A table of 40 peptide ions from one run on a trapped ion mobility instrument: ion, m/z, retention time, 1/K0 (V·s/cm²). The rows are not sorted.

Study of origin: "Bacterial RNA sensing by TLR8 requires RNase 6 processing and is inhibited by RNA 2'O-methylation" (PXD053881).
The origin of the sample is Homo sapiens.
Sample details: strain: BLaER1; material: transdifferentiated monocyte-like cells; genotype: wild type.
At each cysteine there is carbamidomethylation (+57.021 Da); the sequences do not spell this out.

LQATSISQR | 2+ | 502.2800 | 12.5 min | 0.837
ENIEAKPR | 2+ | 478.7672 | 4.9 min | 0.807
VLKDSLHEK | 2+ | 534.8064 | 6.2 min | 0.870
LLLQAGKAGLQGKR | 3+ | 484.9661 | 35.3 min | 0.742
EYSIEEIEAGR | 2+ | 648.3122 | 49.5 min | 0.907
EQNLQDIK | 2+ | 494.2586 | 13.7 min | 0.850
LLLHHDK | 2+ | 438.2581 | 4.8 min | 0.802
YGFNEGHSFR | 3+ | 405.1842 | 23.4 min | 0.743
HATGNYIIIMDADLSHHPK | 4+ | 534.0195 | 48.9 min | 0.804
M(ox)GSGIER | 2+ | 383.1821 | 2.9 min | 0.712
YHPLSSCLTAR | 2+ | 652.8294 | 22.1 min | 0.944
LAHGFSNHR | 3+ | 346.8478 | 2.9 min | 0.681
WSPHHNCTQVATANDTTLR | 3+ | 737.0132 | 19.9 min | 0.902
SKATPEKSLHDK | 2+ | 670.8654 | 9.4 min | 0.940
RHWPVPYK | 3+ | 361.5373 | 16.4 min | 0.722
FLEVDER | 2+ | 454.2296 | 28.2 min | 0.823
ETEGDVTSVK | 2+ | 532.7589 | 9.7 min | 0.865
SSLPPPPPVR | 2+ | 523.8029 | 29.0 min | 0.838
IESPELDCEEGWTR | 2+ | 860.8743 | 53.6 min | 1.047
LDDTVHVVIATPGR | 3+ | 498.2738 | 46.4 min | 0.801
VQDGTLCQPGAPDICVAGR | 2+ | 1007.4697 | 51.3 min | 1.137
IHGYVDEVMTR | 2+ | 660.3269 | 31.8 min | 0.940
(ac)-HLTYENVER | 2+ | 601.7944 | 21.1 min | 0.913
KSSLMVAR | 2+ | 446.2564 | 8.1 min | 0.805
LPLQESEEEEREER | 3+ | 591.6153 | 20.1 min | 0.861
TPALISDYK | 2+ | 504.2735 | 34.4 min | 0.847
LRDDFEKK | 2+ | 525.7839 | 6.7 min | 0.883
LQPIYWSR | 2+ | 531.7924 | 48.9 min | 0.866
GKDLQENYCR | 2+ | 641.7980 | 7.9 min | 0.923
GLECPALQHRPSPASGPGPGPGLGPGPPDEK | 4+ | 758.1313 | 46.3 min | 0.854
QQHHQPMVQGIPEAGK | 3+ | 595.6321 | 16.2 min | 0.853
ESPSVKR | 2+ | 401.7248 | 6.1 min | 0.762
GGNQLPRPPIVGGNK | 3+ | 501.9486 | 34.3 min | 0.737
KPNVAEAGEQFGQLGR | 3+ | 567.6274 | 37.9 min | 0.819
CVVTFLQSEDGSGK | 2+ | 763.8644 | 53.2 min | 0.996
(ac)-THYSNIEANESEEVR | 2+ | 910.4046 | 30.1 min | 1.062
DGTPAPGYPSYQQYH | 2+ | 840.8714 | 40.5 min | 1.049
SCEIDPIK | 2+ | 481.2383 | 23.3 min | 0.828
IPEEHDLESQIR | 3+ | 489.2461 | 34.7 min | 0.753
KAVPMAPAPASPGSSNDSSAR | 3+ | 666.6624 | 18.3 min | 0.854